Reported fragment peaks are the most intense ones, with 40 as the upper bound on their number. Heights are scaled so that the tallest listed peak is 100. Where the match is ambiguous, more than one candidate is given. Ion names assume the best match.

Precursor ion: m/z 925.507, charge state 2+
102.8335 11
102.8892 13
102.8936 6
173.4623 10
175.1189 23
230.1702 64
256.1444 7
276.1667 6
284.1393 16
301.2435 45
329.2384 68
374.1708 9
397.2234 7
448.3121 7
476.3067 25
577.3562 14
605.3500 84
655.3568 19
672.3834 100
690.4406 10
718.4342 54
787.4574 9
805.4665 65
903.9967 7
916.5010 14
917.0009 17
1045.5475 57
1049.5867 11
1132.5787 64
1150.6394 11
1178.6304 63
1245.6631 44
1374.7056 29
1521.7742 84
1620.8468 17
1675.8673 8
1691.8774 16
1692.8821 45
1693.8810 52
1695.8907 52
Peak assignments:
m/z 175.1189: y1
m/z 230.1702: intact tag
m/z 256.1444: internal PW-28
m/z 276.1667: y2
m/z 284.1393: internal PW
m/z 301.2435: a1
m/z 329.2384: b1
m/z 374.1708: internal PFE
m/z 397.2234: internal PWI
m/z 448.3121: a2
m/z 476.3067: b2
m/z 577.3562: a3
m/z 605.3500: b3
m/z 655.3568: y5-17
m/z 672.3834: y5
m/z 690.4406: a4
m/z 718.4342: b4
m/z 787.4574: b5-18
m/z 805.4665: b5
m/z 916.5010: parent-18^2+
m/z 917.0009: parent-17^2+
m/z 1045.5475: y8
m/z 1049.5867: b7
m/z 1132.5787: y9
m/z 1150.6394: a8
m/z 1178.6304: b8
m/z 1245.6631: y10
m/z 1374.7056: y11
m/z 1521.7742: y12
Suggested sequence: [TMT6plex]-VFEISPFEPWITR, 99%
Modifications: a TMT 6/10/11-plex tag on the N-terminus | Elemental formula: C87[13C]4H133N18[15N]O22 | Monoisotopic mass: 1848.9977 Da | Intensity explained: 81% | Bond coverage: 9 of 12 | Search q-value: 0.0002

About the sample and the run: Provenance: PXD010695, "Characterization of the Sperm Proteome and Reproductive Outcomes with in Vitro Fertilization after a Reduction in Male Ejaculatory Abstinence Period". organism=Homo sapiens. Proteolysis: trypsin. The spectra come from Orbitrap Fusion, and fragmentation was by HCD.